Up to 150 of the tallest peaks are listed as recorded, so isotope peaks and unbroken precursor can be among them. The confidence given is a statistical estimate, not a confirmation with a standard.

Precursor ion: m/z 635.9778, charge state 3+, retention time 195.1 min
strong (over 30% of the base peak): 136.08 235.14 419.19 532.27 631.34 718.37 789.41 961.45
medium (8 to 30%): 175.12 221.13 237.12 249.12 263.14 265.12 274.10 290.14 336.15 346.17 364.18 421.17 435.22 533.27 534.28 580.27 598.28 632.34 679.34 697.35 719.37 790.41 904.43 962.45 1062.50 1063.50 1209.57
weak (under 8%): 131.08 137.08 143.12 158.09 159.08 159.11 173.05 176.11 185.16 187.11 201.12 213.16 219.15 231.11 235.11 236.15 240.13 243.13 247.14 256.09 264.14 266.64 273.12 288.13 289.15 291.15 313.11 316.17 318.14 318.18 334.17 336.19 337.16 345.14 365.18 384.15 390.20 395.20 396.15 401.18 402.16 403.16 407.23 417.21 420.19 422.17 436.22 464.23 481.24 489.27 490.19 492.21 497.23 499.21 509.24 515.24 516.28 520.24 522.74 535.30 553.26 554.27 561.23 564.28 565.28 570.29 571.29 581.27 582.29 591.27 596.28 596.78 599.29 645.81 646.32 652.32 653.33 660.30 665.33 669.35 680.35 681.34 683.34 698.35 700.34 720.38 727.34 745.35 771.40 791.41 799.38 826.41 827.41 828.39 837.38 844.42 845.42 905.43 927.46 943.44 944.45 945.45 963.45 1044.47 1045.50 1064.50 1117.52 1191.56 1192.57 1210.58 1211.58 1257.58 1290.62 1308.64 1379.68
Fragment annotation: y1+ +R at 175.12, y2+ +D at 290.14, y3+ +E at 419.19, y4+ +L at 532.27, y4++ at 266.64, y5+ +V at 631.34, y5++ at 316.17, y6+ +S at 718.37, y7+ +A at 789.41, y7++ at 395.20, y8+ +D at 904.43, y9+ +G at 961.45, y10+ +T at 1062.50, y11+ +F at 1209.57, y12+ +V at 1308.64, y13+ +A at 1379.68, b2+ +YV at 263.14, b3+ +T at 364.18, b5+ +YA at 598.28, b6+ +V at 697.35, b7+ +F at 844.42, b10+ +TGD at 1117.52, y1-NH3+ at 158.09, y2-NH3+ at 273.12, y3-H2O+ at 401.18, y3-NH3+ at 402.16, y4-NH3+ at 515.24, y7-H2O+ at 771.40, y9-H2O+ at 943.44, y10-H2O++ at 522.74, y11-H2O+ at 1191.56, y11-H2O++ at 596.28, y12-H2O+ at 1290.62, y12-H2O++ at 645.81, y13-H2O++ at 681.34, b3-H2O+ at 346.17, b4-H2O+ at 509.24, b5-H2O+ at 580.27, b6-H2O+ at 679.34, b7-H2O+ at 826.41, b8-H2O+ at 927.46, b12-H2O+ at 1257.58, a2+ at 235.14, a3+ at 336.19, a5+ at 570.29, a6+ at 669.35, internal TG-CO at 131.08, internal TG at 159.08, internal SV-CO at 159.11, internal GD at 173.05, internal VL-CO at 185.16, internal SV at 187.11, internal VT at 201.12, internal VL at 213.16, internal VF-CO at 219.15, internal FT-CO at 221.13, internal FT-H2O at 231.11, internal YA at 235.11, internal TY-CO at 237.12, internal LE at 243.13, internal VF at 247.14, internal FT at 249.12, internal TGD-H2O at 256.09, internal TY at 265.12, internal TGD at 274.10, internal TYA-H2O at 318.14, internal AVF at 318.18, internal YAV at 334.17, internal TYA at 336.15, internal TGDA at 345.14, internal FTGD at 421.17, internal VTYA at 435.22, internal YAVF at 481.24, immonium Y at 136.08, immonium Y isotope at 137.08, a2+ isotope at 236.15, b2+ isotope at 264.14, y2+ isotope at 291.15, internal TYA isotope at 337.16, b3+ isotope at 365.18, y3+ isotope at 420.19, internal FTGD isotope at 422.17, internal VTYA isotope at 436.22, y4+ isotope at 533.27, a5+ isotope at 571.29, b5-H2O+ isotope at 581.27, y11-H2O++ isotope at 596.78, b5+ isotope at 599.29, y5+ isotope at 632.34, y12-H2O++ isotope at 646.32, b6-H2O+ isotope at 680.35, b6+ isotope at 698.35, y6+ isotope at 719.37, y6+ 2nd isotope at 720.38, y7+ isotope at 790.41, y7+ 2nd isotope at 791.41, b7-H2O+ isotope at 827.41, b7+ isotope at 845.42, y8+ isotope at 905.43, y9-H2O+ isotope at 944.45, y9-H2O+ 2nd isotope at 945.45, y9+ isotope at 962.45, y9+ 2nd isotope at 963.45, y10+ isotope at 1063.50, y10+ 2nd isotope at 1064.50, y11-H2O+ isotope at 1192.57, y11+ isotope at 1210.58, y11+ 2nd isotope at 1211.58
Interpretation: YVTYAVFTGDASVLEDR (prob. 0.99)
Modified residues: none; Elemental formula: C86H128N20O29; Error: -2.1 ppm; Explained intensity: 90%; Backbone bonds with an ion: 15 of 16; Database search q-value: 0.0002; Measured neutral mass: 1904.912 Da

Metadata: Cleaved with trypsin. Peptides were fragmented with HCD and the spectra were recorded on Q Exactive.